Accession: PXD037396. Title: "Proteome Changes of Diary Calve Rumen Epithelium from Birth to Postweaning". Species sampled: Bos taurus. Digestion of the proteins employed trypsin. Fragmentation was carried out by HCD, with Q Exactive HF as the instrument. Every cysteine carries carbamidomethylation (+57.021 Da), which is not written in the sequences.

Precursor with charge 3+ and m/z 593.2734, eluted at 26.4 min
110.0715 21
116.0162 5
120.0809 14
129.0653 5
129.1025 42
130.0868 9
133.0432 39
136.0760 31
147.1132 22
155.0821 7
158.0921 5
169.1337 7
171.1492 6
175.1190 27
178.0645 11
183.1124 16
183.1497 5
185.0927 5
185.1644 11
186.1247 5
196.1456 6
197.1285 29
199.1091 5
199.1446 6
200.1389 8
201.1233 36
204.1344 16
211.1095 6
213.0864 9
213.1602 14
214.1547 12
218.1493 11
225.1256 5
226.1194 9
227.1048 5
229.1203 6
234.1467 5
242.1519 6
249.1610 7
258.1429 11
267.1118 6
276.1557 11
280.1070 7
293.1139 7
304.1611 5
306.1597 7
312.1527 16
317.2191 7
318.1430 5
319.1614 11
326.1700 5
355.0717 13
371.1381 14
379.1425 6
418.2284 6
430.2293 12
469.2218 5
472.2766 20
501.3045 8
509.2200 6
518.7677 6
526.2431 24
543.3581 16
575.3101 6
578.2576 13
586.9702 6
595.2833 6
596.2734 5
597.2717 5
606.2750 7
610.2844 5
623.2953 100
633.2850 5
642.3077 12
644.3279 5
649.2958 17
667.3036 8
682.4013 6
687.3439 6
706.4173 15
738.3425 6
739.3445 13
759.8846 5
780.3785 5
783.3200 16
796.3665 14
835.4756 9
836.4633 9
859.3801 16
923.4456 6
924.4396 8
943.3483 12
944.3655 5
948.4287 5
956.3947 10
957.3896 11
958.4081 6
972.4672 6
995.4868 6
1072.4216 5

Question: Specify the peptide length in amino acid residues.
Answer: Its length is 14 residues.

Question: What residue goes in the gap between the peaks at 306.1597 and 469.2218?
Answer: Subtraction gives 163.0621, which matches the residue mass of tyrosine (Y) (163.0633).

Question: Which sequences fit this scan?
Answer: KTTVLYECCPGYMR [very high]

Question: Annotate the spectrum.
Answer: imm C(cam) 133.0432, imm Y 136.0760, y1-NH3 158.0921, y1 175.1190, y2 306.1597, y5²⁺ 312.1527, int. PGY 318.1430, b7²⁺ 418.2284, y3 469.2218, y4-NH3 509.2200, y4 526.2431, b5 543.3581, b9²⁺ 578.2576, y5-NH3 606.2750, y5 623.2953, b6 706.4173, y6 783.3200, y7 943.3483, b8 995.4868, y8 1072.4216

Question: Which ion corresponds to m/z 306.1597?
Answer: m/z: 306.1597 | Ion: y2 | Description: the last 2 residues (MR), charge 1+

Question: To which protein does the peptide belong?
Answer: Periostin (POSTN, D1Z308), residues 72 to 85 (shared; other genes: 3).

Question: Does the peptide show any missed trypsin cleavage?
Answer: The sequence shows 1: after K1.